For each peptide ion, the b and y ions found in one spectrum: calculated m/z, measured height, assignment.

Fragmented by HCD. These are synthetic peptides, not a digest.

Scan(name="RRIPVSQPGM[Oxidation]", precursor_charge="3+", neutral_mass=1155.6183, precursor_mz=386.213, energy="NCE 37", msms=[(157.108,7,"b_2++"),(166.053,43,"y_1"),(213.650,3,"b_3++"),(223.075,13,"y_2"),(262.177,4,"b_4++"),(311.711,14,"b_5++"),(313.210,4,"b_2"),(320.127,11,"y_3"),(355.227,47,"b_6++"),(419.256,100,"b_7++"),(426.294,2,"b_3"),(467.783,11,"b_8++"),(496.293,12,"b_9++"),(622.415,3,"b_5"),(709.447,5,"b_6"),(837.505,5,"b_7")])

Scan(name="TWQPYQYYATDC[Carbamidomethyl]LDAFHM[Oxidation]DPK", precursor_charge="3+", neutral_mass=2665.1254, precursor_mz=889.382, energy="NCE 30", msms=[(147.113,9,"y_1"),(244.166,100,"y_2"),(288.134,73,"b_2"),(416.193,21,"b_3"),(506.228,9,"y_4"),(643.287,10,"y_5"),(768.827,4,"y_13++"),(790.355,5,"y_6"),(850.358,9,"y_14++"),(861.392,14,"y_7"),(931.890,13,"y_15++"),(976.419,15,"y_8"),(995.919,8,"y_16++"),(1089.503,4,"y_9"),(1125.977,46,"y_18++"),(1249.534,9,"y_10"),(1364.561,4,"y_11"),(1465.609,5,"y_12"),(1536.646,10,"y_13"),(1699.709,3,"y_14")])

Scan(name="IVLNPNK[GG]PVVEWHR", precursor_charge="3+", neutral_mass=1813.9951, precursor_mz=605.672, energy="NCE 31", msms=[(175.119,9,"y_1"),(213.160,31,"b_2"),(249.632,1,"y_3++"),(312.178,4,"y_2"),(326.244,4,"b_3"),(440.287,3,"b_4"),(461.748,4,"y_7++"),(498.257,10,"y_3"),(582.817,9,"y_8++"),(627.300,13,"y_4"),(639.839,4,"y_9++"),(688.365,100,"y_10++"),(726.368,13,"y_5"),(745.387,14,"y_11++"),(801.929,10,"y_12++"),(825.437,4,"y_6"),(851.463,5,"y_13++"),(922.489,59,"y_7"),(1164.627,5,"y_8"),(1278.670,2,"y_9"),(1375.723,3,"y_10")])